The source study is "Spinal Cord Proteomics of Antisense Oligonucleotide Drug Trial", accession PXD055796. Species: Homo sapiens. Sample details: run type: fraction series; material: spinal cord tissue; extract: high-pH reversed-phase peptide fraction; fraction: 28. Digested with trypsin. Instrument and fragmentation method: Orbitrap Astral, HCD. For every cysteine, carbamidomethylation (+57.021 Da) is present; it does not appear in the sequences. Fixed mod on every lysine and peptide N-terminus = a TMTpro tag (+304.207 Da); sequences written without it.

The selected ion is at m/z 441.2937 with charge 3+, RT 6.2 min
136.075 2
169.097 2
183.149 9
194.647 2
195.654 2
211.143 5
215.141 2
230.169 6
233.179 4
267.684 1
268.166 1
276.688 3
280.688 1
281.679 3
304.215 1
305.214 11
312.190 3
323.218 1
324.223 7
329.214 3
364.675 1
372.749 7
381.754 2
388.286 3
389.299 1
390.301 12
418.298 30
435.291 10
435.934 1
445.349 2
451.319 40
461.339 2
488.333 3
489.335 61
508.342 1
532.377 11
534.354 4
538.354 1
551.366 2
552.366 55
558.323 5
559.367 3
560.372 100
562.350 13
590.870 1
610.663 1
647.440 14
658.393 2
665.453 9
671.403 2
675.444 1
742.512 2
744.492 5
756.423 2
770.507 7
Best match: IAAPLTK [85%]; LAAPLTK [10%]
Theoretical neutral mass: 1320.8626 Da
Precursor error: -2.5 ppm
Share of listed intensity explained: 85%
Backbone bonds with an ion: 6 of 6
Observed mass: 1320.859 Da
Order taken from the database: none
Assigned peaks for the first candidate: int(AP) 169.097, int(PL-CO) 183.149, int(PL) 211.143, y2-H2O^2 267.684, y2^2 276.688, whole tag 305.214, int(PLT) 312.190, y3-H2O^2 324.223, y4-H2O^2 372.749, y4^2 381.754, a1 390.301, b1 418.298, precursor-H2O^3 435.291, y1 451.319, a2 461.339, b2 489.335, a3 532.377, y2-H2O 534.354, y2 552.366, b3 560.372, y3-H2O 647.440, y3 665.453, a5 742.512, y4-H2O 744.492, b5 770.507